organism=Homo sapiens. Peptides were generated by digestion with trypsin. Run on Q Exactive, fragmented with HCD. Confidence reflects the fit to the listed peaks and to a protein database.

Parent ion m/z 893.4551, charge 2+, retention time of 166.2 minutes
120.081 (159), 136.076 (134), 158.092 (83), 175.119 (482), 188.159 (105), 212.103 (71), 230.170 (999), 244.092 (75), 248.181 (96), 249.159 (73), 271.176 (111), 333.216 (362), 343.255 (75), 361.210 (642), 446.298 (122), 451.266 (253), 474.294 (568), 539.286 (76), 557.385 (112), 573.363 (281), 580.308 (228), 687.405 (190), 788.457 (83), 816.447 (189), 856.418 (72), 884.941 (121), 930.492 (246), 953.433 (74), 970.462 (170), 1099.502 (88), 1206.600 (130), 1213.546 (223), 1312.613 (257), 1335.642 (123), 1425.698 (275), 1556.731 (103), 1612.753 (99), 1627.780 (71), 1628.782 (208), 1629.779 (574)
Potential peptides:
- (tmt)-MLVNENFEEYLR, probability 0.99
Chemical formula: C77[13C]4H125N18[15N]O24S; Error: -0.8 ppm; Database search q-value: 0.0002; Protein: Retinol-binding protein 1 (RBP1, P09455); Organism: Homo sapiens; Measured neutral mass: 1784.896 Da; Stretches of unproven order: F7-E8, Y10-L11
Ion assignments:
120.081 159 immonium F
136.076 134 immonium Y
158.092 83 y1-NH3
175.119 482 y1
188.159 105 ?
212.103 71 ?
230.170 999 tag ion
244.092 75 int. NE
248.181 96 ?
249.159 73 ?
271.176 111 y2-NH3
333.216 362 a1
343.255 75 ?
361.210 642 b1
446.298 122 a2
451.266 253 y3
474.294 568 b2
539.286 76 ?
557.385 112 ?
573.363 281 b3
580.308 228 y4
687.405 190 b4
788.457 83 a5
816.447 189 b5
856.418 72 y6
884.941 121 parent-NH3 2+
930.492 246 b6
953.433 74 y7-NH3
970.462 170 y7
1099.502 88 y8
1206.600 130 b8
1213.546 223 y9
1312.613 257 y10
1335.642 123 b9
1425.698 275 y11
1556.731 103 ?
1612.753 99 ?
1627.780 71 ?
1628.782 208 ?
1629.779 574 ?